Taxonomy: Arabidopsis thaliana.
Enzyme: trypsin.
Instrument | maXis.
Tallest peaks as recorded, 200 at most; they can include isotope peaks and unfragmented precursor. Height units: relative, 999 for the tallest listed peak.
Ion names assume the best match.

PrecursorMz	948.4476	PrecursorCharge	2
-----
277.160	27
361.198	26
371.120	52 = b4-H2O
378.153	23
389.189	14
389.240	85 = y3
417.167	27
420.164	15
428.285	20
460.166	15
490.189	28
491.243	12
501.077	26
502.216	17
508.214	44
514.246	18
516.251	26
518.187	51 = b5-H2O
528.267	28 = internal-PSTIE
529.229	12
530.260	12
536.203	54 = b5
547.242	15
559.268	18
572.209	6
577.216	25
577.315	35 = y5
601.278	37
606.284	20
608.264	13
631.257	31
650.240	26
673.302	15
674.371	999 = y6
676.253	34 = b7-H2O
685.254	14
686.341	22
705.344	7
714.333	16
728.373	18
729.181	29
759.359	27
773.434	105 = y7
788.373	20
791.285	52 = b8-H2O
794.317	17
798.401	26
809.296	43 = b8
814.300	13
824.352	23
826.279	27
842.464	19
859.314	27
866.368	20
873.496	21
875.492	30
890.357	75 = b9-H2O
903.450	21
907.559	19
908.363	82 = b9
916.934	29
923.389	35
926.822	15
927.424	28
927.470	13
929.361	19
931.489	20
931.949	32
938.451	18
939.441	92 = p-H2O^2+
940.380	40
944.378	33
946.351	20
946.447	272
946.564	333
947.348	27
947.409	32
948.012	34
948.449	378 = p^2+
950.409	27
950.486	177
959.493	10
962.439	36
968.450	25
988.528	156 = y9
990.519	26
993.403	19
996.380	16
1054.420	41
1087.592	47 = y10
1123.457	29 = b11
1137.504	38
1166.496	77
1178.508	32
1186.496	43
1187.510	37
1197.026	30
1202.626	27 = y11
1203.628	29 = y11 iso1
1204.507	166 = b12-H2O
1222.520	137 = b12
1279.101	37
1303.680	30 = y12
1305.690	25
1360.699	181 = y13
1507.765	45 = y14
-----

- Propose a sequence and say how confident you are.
  EGDSFGTDVNTVPSTIEK
Certainty: secure
Competing matches: none in contention